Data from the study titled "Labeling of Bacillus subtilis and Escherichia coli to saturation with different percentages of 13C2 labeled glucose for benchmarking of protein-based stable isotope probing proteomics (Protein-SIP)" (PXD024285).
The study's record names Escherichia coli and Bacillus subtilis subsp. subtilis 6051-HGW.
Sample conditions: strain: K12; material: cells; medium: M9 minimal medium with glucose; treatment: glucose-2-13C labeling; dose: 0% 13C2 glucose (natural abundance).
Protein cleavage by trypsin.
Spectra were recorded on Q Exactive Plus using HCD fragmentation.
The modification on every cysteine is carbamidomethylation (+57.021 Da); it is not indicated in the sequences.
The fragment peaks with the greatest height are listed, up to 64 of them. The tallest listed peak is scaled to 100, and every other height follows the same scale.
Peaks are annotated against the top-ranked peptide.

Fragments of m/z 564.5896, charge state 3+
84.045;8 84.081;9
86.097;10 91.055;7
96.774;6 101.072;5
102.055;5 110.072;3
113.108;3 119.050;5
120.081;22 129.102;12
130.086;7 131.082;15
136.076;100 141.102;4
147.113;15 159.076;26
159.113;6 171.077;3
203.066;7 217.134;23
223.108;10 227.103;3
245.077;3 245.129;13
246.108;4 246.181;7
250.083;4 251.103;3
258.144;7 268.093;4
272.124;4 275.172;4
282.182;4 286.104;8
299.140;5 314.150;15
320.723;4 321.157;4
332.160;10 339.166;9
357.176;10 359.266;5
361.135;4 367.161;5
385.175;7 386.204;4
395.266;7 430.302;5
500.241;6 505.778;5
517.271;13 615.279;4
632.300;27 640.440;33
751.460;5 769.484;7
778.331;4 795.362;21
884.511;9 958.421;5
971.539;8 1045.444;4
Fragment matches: {"imm Y": 136.076, "y5": 632.300, "PF-28 internal": 217.134, "imm F": 120.081, "y6": 795.362, "PFS-18 internal": 314.150, "y1": 147.113, "y4": 517.271, "PF internal": 245.129, "y1-18": 129.102, "SY-28 internal": 223.108, "PFS internal": 332.160, "imm K-17": 84.081, "b3-18": 286.104, "imm E-18": 84.045, "b4-18": 385.175, "y1-17": 130.086, "y2-17": 258.144, "b5": 500.241, "y7": 958.421, "a1": 102.055, "imm Q": 101.072, "y3-17": 386.204, "y8": 1045.444, "y6-17": 778.331, "y5-17": 615.279, "y2": 275.172, "SY internal": 251.103}
Best candidate: ESSVPFSYYDNQQK
Confidence in the match: 0.99
PTMs: none; Calculated monoisotopic mass: 1690.7475 Da; Mass error: -0.3 ppm; Cleavages seen: 8 of 13; Protein match: Glutamate/aspartate import solute-binding protein (gltI, P37902); Residues: 48-61; Protein's organism: Escherichia coli
Probable second peptide in the scan: TGSDEPLALVK, charge 2, m/z 565.31; its peaks: b2 159.076, b3 246.108, y2 246.181, y3 359.266, b4 361.135, y4 430.302, y6 640.440, y7 769.484, y8 884.511, y9 971.539